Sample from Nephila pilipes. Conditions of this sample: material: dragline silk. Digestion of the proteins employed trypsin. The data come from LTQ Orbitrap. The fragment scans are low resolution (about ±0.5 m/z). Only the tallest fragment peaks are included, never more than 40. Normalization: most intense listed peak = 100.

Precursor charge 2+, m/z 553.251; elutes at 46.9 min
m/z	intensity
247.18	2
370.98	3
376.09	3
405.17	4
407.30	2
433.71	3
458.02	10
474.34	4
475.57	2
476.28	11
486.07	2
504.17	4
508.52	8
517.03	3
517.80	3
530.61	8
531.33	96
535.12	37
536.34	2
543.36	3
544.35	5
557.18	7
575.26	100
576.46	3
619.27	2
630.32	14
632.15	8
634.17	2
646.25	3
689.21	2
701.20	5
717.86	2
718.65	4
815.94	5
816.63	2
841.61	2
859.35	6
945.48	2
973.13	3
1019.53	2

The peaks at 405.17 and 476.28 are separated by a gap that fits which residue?
The step is 71.11; alanine (A) has residue mass 71.04 and matches it.

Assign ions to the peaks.
247.18 = y3 +GGN; 474.34 = y6 +GGL; 531.33 = y7 +G; 630.32 = y8 +V; 405.17 = b4; 476.28 = b5 +A; 575.26 = b6 +V; 632.15 = b7 +G; 689.21 = b8 +G; 859.35 = b10 +GL; 458.02 = b5-H2O; 557.18 = b6-H2O; 945.48 = a12; 544.35 = prec-H2O++

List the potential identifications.
SMADAVGGGLGGN, probability 99%

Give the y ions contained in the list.
y3, y6, y7 and y8.

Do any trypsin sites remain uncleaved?
The peptide contains none.

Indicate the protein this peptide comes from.
Uncharacterized protein (NPIL_72661, A0A8X6MMH5), residues 762 to 774.